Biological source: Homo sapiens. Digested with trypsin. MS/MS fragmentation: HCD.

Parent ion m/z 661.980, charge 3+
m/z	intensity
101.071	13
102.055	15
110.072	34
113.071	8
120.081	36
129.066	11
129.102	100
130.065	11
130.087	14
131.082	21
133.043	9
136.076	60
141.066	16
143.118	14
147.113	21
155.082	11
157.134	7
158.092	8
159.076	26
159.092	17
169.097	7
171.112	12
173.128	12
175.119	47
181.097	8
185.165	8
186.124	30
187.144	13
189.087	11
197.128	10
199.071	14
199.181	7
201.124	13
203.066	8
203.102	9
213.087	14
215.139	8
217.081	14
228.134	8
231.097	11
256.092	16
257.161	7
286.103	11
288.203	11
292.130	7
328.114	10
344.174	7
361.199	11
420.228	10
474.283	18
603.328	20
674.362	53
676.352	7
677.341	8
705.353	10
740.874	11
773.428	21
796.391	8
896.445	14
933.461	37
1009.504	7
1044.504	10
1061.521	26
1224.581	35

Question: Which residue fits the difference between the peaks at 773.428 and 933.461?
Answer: Gap: 160.033 | Match: cysteine (C) with carbamidomethylation | Residue mass: 160.031

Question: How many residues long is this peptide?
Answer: Residue count: 17.

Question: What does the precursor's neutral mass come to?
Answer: A neutral mass of 1982.918 Da follows from (m/z − 1.00728) × 3.

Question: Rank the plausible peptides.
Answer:
#1 ASDTEAGKYQC[+57.0215]VAELWR: firm

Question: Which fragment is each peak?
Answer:
Q immonium 101.07
E immonium 102.06
internal AG 129.07
a2 131.08
C(cam) immonium 133.04
Y immonium 136.08
b2-H2O 141.07
internal VA-CO 143.12
y1-NH3 158.09
b2 159.08
W immonium 159.09
internal VA 171.11
y1 175.12
internal GK 186.12
internal DT-CO 189.09
internal DT-H2O 199.07
internal SD 203.07
internal TE-CO 203.10
internal TE-H2O 213.09
internal DT 217.08
internal TE 231.10
b3-H2O 256.09
internal AGK 257.16
internal YQ 292.13
y2-NH3 344.17
y2 361.20
y3 474.28
y4 603.33
y5 674.36
y11^2 705.35
y12^2 740.87
y6 773.43
y13-H2O^2 796.39
y7 933.46
y8 1061.52
y9 1224.58

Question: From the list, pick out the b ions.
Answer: b2.